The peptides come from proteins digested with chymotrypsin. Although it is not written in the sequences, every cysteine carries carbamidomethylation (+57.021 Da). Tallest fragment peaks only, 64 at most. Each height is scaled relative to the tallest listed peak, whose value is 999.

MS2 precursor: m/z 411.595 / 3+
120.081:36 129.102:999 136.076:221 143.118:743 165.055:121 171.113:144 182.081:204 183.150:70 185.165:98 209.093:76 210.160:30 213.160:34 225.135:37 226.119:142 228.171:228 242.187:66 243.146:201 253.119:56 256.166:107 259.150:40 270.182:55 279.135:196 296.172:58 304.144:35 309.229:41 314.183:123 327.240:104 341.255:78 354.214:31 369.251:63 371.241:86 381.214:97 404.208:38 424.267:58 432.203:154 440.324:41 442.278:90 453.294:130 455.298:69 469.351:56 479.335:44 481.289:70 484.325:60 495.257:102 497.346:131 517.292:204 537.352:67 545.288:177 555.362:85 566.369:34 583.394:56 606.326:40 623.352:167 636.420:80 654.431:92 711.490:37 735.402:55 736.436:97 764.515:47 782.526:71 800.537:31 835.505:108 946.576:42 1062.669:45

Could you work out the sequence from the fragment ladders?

The precursor has m/z 411.595 and charge 3+, which gives a neutral mass of 1231.763 Da.

We read the y series from the C-terminus, starting from water plus a proton (19.018):
y1 182.081: +163.063 = Y
y2 253.119: +71.038 = A
y3 381.214: +128.095 = K
y4 495.257: +114.043 = N
y5 623.352: +128.095 = K
y6 736.436: +113.084 = L/I
y7 835.505: +99.069 = V
y9 1062.669: +227.164 = a mass that would fit K + V
Subtracting the last y ion from MH+: 170.10 = a mass that would fit A + V, or G + L/I

b ions read from the N-terminal end; the starting point is a proton (1.007):
b2 171.113: +170.106 = a mass that would fit A + V, or G + L/I
b3 270.182: +99.069 = V
b5 497.346: +227.164 = a mass that would fit K + V

Across the two ladders, b 270.182 to the complement of y 835.505: 128.09 = K

What the steps support is [170.106 Da]VKVLKNKAY; they leave the rest open. L = Leu or Ile.

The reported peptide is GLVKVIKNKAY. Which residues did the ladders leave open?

170.106 Da is GL, whose residues add up to 170.106.
The peptide's calculated mass is 1231.765 Da.

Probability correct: 99%
Ions assigned: 182.081 y1, 253.119 y2, 381.214 y3, 495.257 y4, 623.352 y5, 736.436 y6, 835.505 y7, 1062.669 y9, 171.113 b2, 270.182 b3, 497.346 b5, 606.326 y5-17, 946.576 y8-17, 479.335 b5-18, 143.118 a2, 242.187 a3, 469.351 a5, 314.183 internal NKA, 327.240 internal VKV, 341.255 internal LVK, 371.241 internal KNK, 440.324 internal LVKV, 442.278 internal KNKA, 455.298 internal VIKN, 484.325 internal IKNK, 136.076 imm Y